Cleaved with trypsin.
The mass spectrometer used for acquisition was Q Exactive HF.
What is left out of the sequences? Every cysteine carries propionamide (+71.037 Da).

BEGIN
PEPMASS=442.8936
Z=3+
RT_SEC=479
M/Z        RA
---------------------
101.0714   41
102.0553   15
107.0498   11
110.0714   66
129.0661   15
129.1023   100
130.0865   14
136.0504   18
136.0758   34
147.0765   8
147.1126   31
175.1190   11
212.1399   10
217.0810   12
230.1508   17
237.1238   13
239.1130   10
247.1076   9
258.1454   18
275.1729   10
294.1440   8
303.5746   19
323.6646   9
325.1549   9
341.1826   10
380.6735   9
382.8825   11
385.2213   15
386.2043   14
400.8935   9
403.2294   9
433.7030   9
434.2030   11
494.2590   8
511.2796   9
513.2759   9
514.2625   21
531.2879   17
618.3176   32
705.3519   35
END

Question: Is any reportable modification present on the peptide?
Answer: No, nothing to report.

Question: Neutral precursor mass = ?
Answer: Result 1325.659 Da; calc: (m/z − 1.00728) × 3.

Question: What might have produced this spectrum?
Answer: TKYTQSSQQQK
Posterior probability: 0.99

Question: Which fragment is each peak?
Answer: 129.1023 is y1-H2O+ | 101.0714 is imm(Q) | 705.3519 is y6+ | 136.0758 is imm(Y) | 618.3176 is y5+ | 147.1126 is y1+ | 514.2625 is y4-NH3+ | 258.1454 is y2-NH3+ | 230.1508 is b2+ | 531.2879 is y4+ | 385.2213 is y3-H2O+ | 386.2043 is y3-NH3+ | 130.0865 is y1-NH3+ | 212.1399 is b2-H2O+ | 275.1729 is y2+ | 513.2759 is y4-H2O+ | 403.2294 is y3+ | 494.2590 is b4+

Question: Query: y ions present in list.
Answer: y1, y2, y3, y4, y5 and y6.

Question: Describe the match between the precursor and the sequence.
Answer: Error +1.1 ppm vs. calculated m/z 442.8931.